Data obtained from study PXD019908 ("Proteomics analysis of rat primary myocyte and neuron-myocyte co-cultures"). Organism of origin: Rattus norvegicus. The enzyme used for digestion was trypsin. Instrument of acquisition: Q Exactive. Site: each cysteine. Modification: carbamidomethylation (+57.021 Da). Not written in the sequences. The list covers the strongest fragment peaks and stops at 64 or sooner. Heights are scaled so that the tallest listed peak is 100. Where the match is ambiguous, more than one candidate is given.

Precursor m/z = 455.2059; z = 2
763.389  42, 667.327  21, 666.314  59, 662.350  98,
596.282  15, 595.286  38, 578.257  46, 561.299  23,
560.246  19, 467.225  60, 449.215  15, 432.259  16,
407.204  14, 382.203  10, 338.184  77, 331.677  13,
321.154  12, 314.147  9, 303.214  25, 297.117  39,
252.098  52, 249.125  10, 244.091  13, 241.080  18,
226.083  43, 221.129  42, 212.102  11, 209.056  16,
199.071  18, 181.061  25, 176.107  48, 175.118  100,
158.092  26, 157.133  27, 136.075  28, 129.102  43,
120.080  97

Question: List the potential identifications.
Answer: ENAQEYR [0.99]

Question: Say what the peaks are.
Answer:
m/z 175.12: y1
m/z 338.18: y2
m/z 467.23: y3
m/z 595.29: y4
m/z 666.31: y5
m/z 244.09: b2
m/z 158.09: y1-NH3
m/z 321.15: y2-NH3
m/z 449.22: y3-H2O
m/z 578.26: y4-NH3
m/z 226.08: b2-H2O
m/z 297.12: b3-H2O
m/z 314.15: int. NAQ
m/z 136.08: imm(Y)

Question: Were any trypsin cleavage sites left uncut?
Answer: Zero missed sites.

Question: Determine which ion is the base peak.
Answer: The peak at m/z 175.118 comes from y1, that is, the last residue (R), charge 1+.

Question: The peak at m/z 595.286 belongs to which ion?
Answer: For m/z 595.286, the assignment is y4: the last 4 residues (QEYR), charge 1+.